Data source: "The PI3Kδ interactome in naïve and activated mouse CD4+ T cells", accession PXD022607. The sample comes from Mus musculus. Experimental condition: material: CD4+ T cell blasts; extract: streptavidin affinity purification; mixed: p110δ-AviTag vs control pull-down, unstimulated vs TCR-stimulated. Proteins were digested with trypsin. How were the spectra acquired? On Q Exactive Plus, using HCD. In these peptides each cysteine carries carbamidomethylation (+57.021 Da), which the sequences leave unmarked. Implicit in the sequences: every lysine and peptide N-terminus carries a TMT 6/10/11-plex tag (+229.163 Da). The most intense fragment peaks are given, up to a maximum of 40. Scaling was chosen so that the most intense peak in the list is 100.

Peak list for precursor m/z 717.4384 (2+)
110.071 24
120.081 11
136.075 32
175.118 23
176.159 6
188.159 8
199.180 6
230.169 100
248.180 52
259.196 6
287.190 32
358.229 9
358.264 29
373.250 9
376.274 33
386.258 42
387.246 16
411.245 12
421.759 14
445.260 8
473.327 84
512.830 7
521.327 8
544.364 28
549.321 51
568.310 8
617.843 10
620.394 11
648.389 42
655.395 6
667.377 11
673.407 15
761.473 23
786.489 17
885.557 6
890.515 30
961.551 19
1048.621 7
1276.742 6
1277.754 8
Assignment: GVYVIEAPK (secure)
Modifications: only the fixed ones; Formula: C62[13C]8H114N12[15N]2O17; Error: -5.1 ppm; Intensity explained: 71%; Bond coverage: 8 of 8; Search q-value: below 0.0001; Protein's organism: Mus musculus; Measured neutral mass: 1432.862 Da
Peak assignments:
110.071 24 ?
120.081 11 ?
136.075 32 imm(Y)
175.118 23 ?
176.159 6 ?
188.159 8 ?
199.180 6 ?
230.169 100 tag ion
248.180 52 ?
259.196 6 a1
287.190 32 b1
358.229 9 ?
358.264 29 a2
373.250 9 ?
376.274 33 y1
386.258 42 b2
387.246 16 ?
411.245 12 ?
421.759 14 ?
445.260 8 ?
473.327 84 y2
512.830 7 ?
521.327 8 a3
544.364 28 y3
549.321 51 b3
568.310 8 ?
617.843 10 ?
620.394 11 a4
648.389 42 b4
655.395 6 y4-H2O
667.377 11 ?
673.407 15 y4
761.473 23 b5
786.489 17 y5
885.557 6 y6
890.515 30 b6
961.551 19 b7
1048.621 7 y7
1276.742 6 ?
1277.754 8 ?